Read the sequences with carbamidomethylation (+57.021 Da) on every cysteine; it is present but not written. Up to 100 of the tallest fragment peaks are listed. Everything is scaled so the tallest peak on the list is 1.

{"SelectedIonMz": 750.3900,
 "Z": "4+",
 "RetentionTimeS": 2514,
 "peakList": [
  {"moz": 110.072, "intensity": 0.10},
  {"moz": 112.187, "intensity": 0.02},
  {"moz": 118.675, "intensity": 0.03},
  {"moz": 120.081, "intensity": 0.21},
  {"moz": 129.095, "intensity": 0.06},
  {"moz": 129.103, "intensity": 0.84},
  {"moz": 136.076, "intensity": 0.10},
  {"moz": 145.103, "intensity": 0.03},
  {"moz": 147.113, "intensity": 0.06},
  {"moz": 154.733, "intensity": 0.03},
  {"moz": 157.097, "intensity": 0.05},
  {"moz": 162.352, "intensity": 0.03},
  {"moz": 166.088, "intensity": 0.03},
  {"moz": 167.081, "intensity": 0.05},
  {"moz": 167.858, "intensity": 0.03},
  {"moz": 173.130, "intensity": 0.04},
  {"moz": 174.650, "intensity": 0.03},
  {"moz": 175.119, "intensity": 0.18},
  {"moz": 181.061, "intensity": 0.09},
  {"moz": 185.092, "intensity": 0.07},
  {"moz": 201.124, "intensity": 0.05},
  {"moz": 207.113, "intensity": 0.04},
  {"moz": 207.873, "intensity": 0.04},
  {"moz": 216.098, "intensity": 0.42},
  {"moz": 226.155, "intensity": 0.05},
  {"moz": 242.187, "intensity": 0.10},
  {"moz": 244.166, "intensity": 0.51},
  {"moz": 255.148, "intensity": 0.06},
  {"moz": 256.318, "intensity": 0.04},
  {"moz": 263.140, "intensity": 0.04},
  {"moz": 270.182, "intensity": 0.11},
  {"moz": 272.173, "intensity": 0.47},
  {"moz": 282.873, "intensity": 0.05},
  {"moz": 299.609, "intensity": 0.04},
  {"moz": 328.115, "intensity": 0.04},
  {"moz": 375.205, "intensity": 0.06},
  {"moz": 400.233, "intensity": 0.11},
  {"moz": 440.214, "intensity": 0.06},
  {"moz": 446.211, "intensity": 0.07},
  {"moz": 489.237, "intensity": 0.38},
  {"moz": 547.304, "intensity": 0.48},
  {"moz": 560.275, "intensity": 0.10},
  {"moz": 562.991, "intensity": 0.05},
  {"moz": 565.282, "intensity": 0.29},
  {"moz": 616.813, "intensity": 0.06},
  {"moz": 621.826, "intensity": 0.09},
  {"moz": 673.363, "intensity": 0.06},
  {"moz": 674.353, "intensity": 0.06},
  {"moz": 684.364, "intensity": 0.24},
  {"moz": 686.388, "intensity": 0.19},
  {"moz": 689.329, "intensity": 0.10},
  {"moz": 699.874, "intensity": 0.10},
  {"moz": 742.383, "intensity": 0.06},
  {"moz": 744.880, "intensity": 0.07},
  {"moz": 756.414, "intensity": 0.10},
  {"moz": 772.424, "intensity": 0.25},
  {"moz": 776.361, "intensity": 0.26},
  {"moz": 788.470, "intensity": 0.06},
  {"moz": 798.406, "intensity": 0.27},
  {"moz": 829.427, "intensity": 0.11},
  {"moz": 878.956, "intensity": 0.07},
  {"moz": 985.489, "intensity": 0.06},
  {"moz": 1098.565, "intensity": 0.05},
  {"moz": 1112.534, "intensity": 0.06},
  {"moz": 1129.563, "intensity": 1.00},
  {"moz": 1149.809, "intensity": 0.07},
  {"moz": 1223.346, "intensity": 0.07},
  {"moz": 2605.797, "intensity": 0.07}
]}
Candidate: KLSNTEVSKEDQQLGVIPSFNHFQPR, very strong, 99%
Formula: C132H208N38O42
Monoisotopic mass: 2997.5308 Da
Backbone bonds with an ion: 14 of 25
Protein: Chondroitin sulfate synthase 3 (CHSY3, Q70JA7)
Position in protein: 433-458
Matched peaks:
  110.072 imm(H)
  120.081 imm(F)
  129.103 int(GV-CO)
  157.097 int(GV)
  167.081 int(PS-H2O)
  173.130 int(LS-CO)
  175.119 y1
  185.092 int(PS)
  201.124 int(LS)
  216.098 int(NT)
  242.187 b2
  255.148 y2-NH3
  270.182 int(LGV)
  272.173 y2
  400.233 y3
  547.304 y4
  565.282 y9(2+)
  621.826 y10(2+)
  673.363 b6
  684.364 y5
  699.874 y12(2+)
  756.414 y13(2+)
  772.424 b7
  798.406 y6
  829.427 b15(2+)
  878.956 b16(2+)
  1112.534 y9-NH3
  1129.563 y9

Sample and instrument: The specimen is from Homo sapiens. Peptide fragmentation: HCD.